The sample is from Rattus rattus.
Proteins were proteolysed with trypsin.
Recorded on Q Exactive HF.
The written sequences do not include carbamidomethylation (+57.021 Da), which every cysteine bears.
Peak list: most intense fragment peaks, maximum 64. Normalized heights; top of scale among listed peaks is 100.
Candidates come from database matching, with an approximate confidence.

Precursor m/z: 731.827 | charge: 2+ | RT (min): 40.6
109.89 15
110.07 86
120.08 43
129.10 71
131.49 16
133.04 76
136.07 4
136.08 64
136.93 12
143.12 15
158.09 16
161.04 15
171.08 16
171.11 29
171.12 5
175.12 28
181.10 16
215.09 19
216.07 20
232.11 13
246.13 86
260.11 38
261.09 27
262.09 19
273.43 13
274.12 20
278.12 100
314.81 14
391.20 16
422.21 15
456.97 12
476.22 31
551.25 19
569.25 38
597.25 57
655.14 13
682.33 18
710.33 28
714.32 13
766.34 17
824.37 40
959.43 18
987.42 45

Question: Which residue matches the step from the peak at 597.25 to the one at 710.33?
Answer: Taking the difference yields 113.08, in agreement with leucine or isoleucine (L/I), residue mass 113.08.

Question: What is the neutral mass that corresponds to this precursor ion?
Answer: 1461.639 Da = 2 × (m/z − 1.00728).

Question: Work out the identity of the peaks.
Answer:
y2	278.12
y4	476.22
b2	274.12
b5	597.25
b6	710.33
b7	824.37
b8	987.42
y2-H2O	260.11
a1	133.04
a2	246.13
a5	569.25
a6	682.33
a8	959.43
internal TC	262.09
internal GHIN	422.21
imm. H	110.07
imm. Y	136.08

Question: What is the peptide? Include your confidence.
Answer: CIEGHINYPTCV [secure]

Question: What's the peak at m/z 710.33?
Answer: The m/z 710.33 peak is b6, meaning the first 6 residues (CIEGHI), charge 1+.

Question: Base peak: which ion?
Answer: m/z: 278.12 | Ion: y2 | Description: the last 2 residues (CV), charge 1+

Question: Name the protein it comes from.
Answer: Complement factor H (Cfh, Q91YB6, Rattus norvegicus), residues 1225 to 1236 (other genes whose proteins hold it: 1).

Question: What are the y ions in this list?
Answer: y2 and y4.